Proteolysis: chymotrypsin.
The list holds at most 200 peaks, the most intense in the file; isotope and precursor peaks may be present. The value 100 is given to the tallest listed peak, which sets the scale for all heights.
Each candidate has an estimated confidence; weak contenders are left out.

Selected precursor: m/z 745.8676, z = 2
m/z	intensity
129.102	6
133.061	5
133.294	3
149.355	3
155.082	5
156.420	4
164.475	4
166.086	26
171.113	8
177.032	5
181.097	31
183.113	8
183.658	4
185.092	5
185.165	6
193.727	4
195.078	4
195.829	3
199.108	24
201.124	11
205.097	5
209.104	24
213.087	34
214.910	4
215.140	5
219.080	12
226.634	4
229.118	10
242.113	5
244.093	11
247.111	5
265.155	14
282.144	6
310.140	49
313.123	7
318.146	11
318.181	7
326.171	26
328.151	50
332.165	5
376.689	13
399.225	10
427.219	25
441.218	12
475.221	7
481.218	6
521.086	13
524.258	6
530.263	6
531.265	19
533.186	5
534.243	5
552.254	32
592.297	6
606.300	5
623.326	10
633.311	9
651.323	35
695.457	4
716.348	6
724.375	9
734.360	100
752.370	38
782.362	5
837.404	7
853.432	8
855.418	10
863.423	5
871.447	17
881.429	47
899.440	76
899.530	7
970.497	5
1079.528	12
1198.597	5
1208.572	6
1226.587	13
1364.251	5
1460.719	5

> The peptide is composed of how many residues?
14 amino acid residues.

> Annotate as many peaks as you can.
[(166.09, "y1 +F"), (265.16, "y2 +V"), (592.30, "y5 +PTE"), (209.10, "b2 +HA"), (481.22, "b5 +TNG"), (552.25, "b6 +A"), (651.32, "b7 +V"), (752.37, "b8 +T"), (376.69, "b8^2+"), (899.44, "b9 +F"), (1226.59, "b12 +PTE"), (534.24, "b6-H2O"), (633.31, "b7-H2O"), (734.36, "b8-H2O"), (881.43, "b9-H2O"), (441.22, "b9-H2O^2+"), (1079.53, "b11-H2O"), (1208.57, "b12-H2O"), (524.26, "a6"), (623.33, "a7"), (724.38, "a8"), (871.45, "a9"), (171.11, "int. AV"), (181.10, "int. PT-H2O"), (183.11, "int. VT-H2O"), (199.11, "int. PT"), (201.12, "int. VT"), (229.12, "int. EV"), (310.14, "int. PTE-H2O"), (328.15, "int. PTE"), (427.22, "int. PTEV"), (475.22, "int. FPTE")]

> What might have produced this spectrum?
HATNGAVTFPTEVF, very strong

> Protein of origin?
Major sperm protein (CELE_R07E5.15, O62342), residues 40 to 53.